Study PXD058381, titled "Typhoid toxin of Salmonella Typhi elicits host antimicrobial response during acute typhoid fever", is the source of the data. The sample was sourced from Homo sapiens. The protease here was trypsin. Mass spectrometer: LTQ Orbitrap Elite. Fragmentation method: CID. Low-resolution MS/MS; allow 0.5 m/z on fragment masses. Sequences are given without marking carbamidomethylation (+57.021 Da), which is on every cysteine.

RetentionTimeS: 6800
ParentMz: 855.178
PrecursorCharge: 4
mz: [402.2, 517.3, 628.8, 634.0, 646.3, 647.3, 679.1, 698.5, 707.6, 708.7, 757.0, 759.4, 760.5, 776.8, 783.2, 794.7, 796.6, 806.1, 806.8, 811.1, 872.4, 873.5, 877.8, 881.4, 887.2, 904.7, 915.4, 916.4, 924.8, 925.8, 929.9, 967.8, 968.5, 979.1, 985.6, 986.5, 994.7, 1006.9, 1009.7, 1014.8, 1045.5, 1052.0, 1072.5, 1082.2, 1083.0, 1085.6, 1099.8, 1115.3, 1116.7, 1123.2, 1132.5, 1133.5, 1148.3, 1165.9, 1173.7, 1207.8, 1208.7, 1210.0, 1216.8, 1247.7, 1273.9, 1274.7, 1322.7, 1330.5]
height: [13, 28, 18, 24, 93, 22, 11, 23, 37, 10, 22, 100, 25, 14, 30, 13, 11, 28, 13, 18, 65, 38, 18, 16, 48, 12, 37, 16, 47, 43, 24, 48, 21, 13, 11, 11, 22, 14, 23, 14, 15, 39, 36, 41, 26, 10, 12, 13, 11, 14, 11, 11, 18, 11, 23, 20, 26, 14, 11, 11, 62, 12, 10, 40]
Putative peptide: Q(deam)KDVDKEFYLFPTVFDENESLLLEDNIR
How sure: fair
Other contenders: QKDVDKEFYLFPTVFDENESLLLEDNIR as its M+1 isotope - speculative; QKDVDKEFYLFPTVFDEN(deam)ESLLLEDNIR - speculative
Protein match: Ceruloplasmin (CP, P00450)
Species: Homo sapiens
Measured neutral mass: 3416.683 Da
Assignments, assuming the first:
402.2: y3
517.3: y4
646.3: y5
647.3: y5 M+1
759.4: y6
760.5: y6 M+1
872.4: y7
873.5: y7 M+1
887.2: b22^3+
924.8: b23^3+
929.9: b15^2+
967.8: b24^3+
968.5: y8-NH3
985.6: y8
1052.0: b17^2+
1072.5: y9
1082.2: b27^3+
1132.5: y19^2+
1173.7: b19^2+
1273.9: b21^2+
1330.5: b22^2+